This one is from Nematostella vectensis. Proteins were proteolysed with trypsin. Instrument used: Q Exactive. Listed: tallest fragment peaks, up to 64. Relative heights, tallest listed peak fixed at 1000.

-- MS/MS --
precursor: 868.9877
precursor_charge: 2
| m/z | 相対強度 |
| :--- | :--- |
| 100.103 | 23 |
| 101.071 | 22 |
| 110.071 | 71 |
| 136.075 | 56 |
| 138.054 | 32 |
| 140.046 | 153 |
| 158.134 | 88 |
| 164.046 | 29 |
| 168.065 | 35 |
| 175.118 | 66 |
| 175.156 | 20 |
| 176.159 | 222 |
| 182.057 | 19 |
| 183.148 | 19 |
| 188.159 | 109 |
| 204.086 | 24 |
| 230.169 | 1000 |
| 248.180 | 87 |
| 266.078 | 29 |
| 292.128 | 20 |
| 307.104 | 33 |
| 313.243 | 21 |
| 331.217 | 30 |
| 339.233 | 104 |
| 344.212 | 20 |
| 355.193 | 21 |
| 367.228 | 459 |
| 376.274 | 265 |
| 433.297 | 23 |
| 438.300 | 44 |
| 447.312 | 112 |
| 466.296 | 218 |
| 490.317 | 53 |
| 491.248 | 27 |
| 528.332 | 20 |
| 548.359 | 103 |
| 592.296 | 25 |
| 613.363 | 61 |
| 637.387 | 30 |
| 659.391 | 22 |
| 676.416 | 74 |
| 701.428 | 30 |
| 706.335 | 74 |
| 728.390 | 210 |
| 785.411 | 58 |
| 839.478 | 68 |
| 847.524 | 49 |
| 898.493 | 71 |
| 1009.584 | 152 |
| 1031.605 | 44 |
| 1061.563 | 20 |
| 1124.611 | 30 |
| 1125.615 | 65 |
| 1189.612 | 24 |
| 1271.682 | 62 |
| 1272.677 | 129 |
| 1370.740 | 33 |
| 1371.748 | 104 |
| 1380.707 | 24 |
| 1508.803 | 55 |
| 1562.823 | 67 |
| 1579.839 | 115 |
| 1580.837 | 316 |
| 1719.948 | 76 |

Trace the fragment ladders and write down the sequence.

Precursor: m/z 868.9877; charge: 2+; neutral mass: 1735.961 Da.

We read the y series from the C-terminus, starting from water plus a proton (19.018):
y1 376.274: +357.256 = K(+229.16)
y2 447.312: +71.038 = A
y3 548.359: +101.047 = T
y4 676.416: +128.057 = Q
y5 839.478: +163.062 = Y
y7 1009.584: +170.106 = maybe A + V, or G + L/I; order not shown
y8 1124.611: +115.027 = D
y9 1271.682: +147.071 = F
y10 1370.740: +99.058 = V
End of the y ladder to MH+: 366.23 = H with the terminal +229.16

b series read N-terminus first; origin at a proton (1.007):
b1 367.228: +366.221 = H with the terminal +229.16
b2 466.296: +99.068 = V
b3 613.363: +147.067 = F
b4 728.390: +115.027 = D
b5 785.411: +57.021 = G
b6 898.493: +113.082 = L/I
b7 1061.563: +163.070 = Y
b8 1189.612: +128.049 = Q
MH+ less water exceeds the last b ion by 529.35, corresponding to residues left unassigned

[+229.1629]-HVFDGLYQTAK[+229.1629] is the matched peptide, and its calculated mass is 1735.966 Da. The mass differences alone cannot distinguish L from I.

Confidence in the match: 0.99
Ions assigned: 376.27 y1 | 447.31 y2 | 548.36 y3 | 676.42 y4 | 839.48 y5 | 1009.58 y7 | 1124.61 y8 | 1271.68 y9 | 1370.74 y10 | 367.23 b1 | 466.30 b2 | 613.36 b3 | 728.39 b4 | 785.41 b5 | 898.49 b6 | 1061.56 b7 | 1189.61 b8 | 659.39 y4-NH3 | 339.23 a1 | 438.30 a2 | 292.13 internal YQ | 101.07 Imm-Q | 110.07 Imm-H | 136.08 Imm-Y | 230.17 intact tag